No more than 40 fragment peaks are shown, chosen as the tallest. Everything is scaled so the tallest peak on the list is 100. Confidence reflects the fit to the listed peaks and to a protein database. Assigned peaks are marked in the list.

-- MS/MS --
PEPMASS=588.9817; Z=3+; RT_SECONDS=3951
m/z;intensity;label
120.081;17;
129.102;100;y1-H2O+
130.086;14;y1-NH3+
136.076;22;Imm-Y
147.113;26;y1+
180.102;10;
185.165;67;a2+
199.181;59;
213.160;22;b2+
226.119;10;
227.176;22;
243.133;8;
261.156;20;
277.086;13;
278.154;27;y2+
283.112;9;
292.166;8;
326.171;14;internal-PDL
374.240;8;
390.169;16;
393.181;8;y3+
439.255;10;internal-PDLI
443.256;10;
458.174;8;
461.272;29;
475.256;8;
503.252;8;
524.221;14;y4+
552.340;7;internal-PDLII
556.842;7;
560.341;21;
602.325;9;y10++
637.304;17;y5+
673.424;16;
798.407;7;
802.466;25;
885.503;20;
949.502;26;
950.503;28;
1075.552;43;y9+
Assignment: VLEGYKPDLIIMDMK
Estimated probability: 99%
PTMs: none; Molecular formula: C80H133N17O23S2; Mass error: +1.8 ppm; Observed mass: 1763.923 Da; Stretches of unproven order: V1-L2, E3-Y5, P7-I10
Looks chimeric with: LLM[Oxidation]ELVSLNK/2 at m/z 588.34, with b2+ 227.176, y2+ 261.156, y3+ 374.240, y4+ 461.272, b4+ 503.252, y5+ 560.341, y6+ 673.424, y7+ 802.466, y8+ 949.502

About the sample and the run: For digestion, trypsin was used. Mass spectrometer: Orbitrap Exploris 480. Fragmentation method: HCD.